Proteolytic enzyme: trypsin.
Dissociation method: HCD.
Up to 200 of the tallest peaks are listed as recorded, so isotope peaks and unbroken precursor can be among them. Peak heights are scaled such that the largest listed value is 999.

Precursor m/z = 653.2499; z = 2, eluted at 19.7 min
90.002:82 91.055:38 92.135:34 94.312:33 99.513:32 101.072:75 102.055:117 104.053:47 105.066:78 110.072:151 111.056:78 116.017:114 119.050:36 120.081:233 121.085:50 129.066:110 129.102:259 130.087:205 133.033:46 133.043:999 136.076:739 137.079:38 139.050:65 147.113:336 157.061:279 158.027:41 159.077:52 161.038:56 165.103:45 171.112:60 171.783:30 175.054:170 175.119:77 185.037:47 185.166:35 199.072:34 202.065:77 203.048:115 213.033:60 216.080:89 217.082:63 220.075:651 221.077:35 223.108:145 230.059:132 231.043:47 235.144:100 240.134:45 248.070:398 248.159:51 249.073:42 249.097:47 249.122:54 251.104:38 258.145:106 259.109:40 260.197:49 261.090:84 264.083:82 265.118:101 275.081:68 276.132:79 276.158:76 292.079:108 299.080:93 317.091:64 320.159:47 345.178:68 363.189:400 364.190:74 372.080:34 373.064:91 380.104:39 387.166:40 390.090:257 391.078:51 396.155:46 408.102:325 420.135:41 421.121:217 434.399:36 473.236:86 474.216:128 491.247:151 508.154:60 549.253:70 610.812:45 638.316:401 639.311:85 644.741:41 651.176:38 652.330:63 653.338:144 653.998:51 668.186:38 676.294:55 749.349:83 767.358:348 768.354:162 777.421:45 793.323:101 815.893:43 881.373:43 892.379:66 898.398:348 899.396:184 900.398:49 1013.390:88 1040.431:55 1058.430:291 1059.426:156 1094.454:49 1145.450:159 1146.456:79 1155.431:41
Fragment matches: 147.113 y1; 276.158 y2; 363.189 y3; 491.247 y4; 638.316 y5; 767.358 y6; 898.398 y7; 1058.430 y8; 248.070 b2; 408.102 b3; 668.186 b5; 129.102 y1-18; 130.087 y1-17; 258.145 y2-18; 345.178 y3-18; 473.236 y4-18; 474.216 y4-17; 749.349 y6-18; 881.373 y7-17; 230.059 b2-18; 390.090 b3-18; 133.043 a1; 220.075 a2; 380.104 a3; 644.741 precursor-17(2+); 199.072 int(SE-18); 217.082 int(SE); 261.090 int(ME); 264.083 int(C[Carbamidomethyl]M-28); 276.132 int(FQ); 292.079 int(C[Carbamidomethyl]M); 421.121 int(C[Carbamidomethyl]ME); 508.154 int(SC[Carbamidomethyl]ME); 101.072 imm. Q; 102.055 imm. E; 104.053 imm. M; 120.081 imm. F; 121.085 imm. F+i; 221.077 a2+i; 249.073 b2+i; 364.190 y3+i; 768.354 y6+i; 899.396 y7+i; 900.398 y7+2i; 1059.426 y8+i
Potential peptides:
1. C[Carbamidomethyl]SC[Carbamidomethyl]MEFQSEK (near certain)
Chemical formula: C51H80N14O20S3
Explained intensity: 60%
Measured neutral mass: 1304.485 Da
Specificity: one end was not made by the enzyme